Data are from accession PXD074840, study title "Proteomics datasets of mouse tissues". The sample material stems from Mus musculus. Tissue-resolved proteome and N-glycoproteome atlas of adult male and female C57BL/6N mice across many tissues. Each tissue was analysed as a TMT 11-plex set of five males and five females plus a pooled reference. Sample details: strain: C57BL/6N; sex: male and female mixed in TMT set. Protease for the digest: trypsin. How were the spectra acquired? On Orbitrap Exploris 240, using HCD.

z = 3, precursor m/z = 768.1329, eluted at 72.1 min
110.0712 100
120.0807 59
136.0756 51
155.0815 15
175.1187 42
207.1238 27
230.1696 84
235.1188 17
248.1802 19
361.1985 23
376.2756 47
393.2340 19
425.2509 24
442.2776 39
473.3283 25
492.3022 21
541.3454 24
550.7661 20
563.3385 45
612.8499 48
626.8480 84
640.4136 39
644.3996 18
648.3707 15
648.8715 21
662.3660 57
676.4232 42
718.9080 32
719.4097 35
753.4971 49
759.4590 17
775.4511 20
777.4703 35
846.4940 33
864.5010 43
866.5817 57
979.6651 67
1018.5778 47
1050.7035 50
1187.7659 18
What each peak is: 110.07 imm. H, 230.17 intact tag, 626.85 b10^2, 979.67 y9, 866.58 y8, 662.37 b11^2, 136.08 imm. Y, 1050.70 y10, 753.50 y7, 1018.58 b8, 563.34 b3, 864.50 b6, 175.12 y1, 676.42 b4, 640.41 y6, 442.28 y4, 777.47 b5, 719.41 b12^2 iso1, 846.49 b6-H2O, 718.91 b12^2, 207.12 internal-PH-CO, 541.35 y5, 425.25 y4-NH3, 492.30 b2, 775.45 b13^2, 393.23 b1, 1187.77 y11, 235.12 internal-PH, 759.46 b5-H2O, 155.08 internal-PG
Putative peptide: [TMT6plex]-YVALTSPGPHALLLVVPLGR, high
Modified residues: a TMT 6/10/11-plex tag on the N-terminus; Molecular formula: C106[13C]4H181N26[15N]O26; Precursor mass error: -0.3 ppm; Intensity explained: 81%; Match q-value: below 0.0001